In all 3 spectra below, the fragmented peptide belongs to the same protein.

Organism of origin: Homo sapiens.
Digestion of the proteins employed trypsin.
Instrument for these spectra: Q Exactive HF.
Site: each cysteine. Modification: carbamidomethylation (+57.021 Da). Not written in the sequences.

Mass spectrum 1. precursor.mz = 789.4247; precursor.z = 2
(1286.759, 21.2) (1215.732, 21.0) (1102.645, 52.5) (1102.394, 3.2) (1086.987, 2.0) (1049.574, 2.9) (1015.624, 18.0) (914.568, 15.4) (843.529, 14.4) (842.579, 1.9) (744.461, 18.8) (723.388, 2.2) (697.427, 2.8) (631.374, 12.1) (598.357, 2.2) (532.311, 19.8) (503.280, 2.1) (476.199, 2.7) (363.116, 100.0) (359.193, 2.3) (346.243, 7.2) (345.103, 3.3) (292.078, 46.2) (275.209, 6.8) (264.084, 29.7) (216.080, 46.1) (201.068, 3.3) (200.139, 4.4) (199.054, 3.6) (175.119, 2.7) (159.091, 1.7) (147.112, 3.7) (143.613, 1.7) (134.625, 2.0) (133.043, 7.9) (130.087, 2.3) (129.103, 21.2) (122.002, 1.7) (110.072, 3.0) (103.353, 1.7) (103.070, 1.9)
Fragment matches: 129.103 [y1-H2O] | 130.087 [y1-NH3] | 133.043 [a1] | 147.112 [y1] | 200.139 [int(AK)] | 264.084 [a2] | 275.209 [y2] | 292.078 [b2] | 345.103 [b3-H2O] | 346.243 [y3] | 359.193 [int(STAV)] | 363.116 [b3] | 476.199 [b4] | 532.311 [y5] | 631.374 [y6] | 744.461 [y7] | 843.529 [y8] | 914.568 [y9] | 1015.624 [y10] | 1102.645 [y11] | 1215.732 [y12] | 1286.759 [y13]
Peptide: CMALSTAVLVGEAKK (confidence 99%)

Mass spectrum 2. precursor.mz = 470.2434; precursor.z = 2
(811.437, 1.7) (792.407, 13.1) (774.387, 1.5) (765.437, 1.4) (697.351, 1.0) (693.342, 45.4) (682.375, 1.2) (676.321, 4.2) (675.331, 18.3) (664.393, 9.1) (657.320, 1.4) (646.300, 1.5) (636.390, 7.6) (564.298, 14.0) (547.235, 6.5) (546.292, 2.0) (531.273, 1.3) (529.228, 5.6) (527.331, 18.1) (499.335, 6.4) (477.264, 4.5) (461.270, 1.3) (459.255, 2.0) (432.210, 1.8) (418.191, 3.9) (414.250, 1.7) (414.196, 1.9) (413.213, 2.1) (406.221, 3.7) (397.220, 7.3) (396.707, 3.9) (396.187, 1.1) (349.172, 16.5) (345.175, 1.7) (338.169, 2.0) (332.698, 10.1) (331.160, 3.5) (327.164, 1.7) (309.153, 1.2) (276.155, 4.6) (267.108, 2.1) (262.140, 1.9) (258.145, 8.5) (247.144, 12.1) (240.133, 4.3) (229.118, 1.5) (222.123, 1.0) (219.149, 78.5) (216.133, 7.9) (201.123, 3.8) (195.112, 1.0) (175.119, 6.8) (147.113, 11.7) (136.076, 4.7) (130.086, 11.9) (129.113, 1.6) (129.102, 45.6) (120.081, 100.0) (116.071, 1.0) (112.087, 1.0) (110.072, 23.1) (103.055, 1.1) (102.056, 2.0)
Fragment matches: 102.056 [imm(E)] | 120.081 [imm(F)] | 129.102 [y1-H2O] | 130.086 [y1-NH3] | 147.113 [y1] | 201.123 [int(VE-CO)] | 216.133 [int(SK)] | 219.149 [a2] | 229.118 [int(VE)] | 247.144 [b2] | 262.140 [y2] | 327.164 [int(ESK-H2O)] | 331.160 [y3-H2O] | 338.169 [y6-H2O++] | 345.175 [int(ESK)] | 349.172 [y3] | 396.707 [y7++] | 418.191 [int(SKSD)] | 432.210 [int(ESKS)] | 459.255 [y4-H2O] | 477.264 [y4] | 546.292 [y5-H2O] | 564.298 [y5] | 675.331 [y6-H2O] | 676.321 [y6-NH3] | 693.342 [y6] | 792.407 [y7]
Peptide: FVESKSDK (confidence 99%)

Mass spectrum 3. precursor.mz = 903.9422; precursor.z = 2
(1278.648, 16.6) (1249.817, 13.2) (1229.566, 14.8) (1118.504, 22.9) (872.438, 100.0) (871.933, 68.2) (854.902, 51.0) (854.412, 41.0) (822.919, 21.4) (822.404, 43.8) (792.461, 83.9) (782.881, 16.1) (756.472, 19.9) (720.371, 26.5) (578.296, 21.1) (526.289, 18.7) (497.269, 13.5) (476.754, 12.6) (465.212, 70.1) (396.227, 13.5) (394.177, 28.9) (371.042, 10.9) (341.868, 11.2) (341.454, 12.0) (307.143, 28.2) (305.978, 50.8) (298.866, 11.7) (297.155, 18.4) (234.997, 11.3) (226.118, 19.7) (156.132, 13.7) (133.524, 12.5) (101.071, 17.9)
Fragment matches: 101.071 [imm(Q)] | 297.155 [int(PQA)] | 307.143 [y2] | 394.177 [y3] | 396.227 [b4] | 465.212 [y4] | 497.269 [b5] | 578.296 [y5] | 720.371 [y7] | 822.404 [y16-CH4SO++] | 854.412 [y16++] | 1229.566 [b12]
Peptide: VPQATKAEM(ox)DAAIASCK (confidence 99%)

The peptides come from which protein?
Methylmalonate-semialdehyde/malonate-semialdehyde dehydrogenase [acylating], mitochondrial (ALDH6A1, Q02252).

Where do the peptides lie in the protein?
FVESKSDK (48-55), VPQATKAEMDAAIASCK (71-87), CMALSTAVLVGEAKK (317-331).

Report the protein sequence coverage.
Sequence coverage: 40/535 residues, 7%.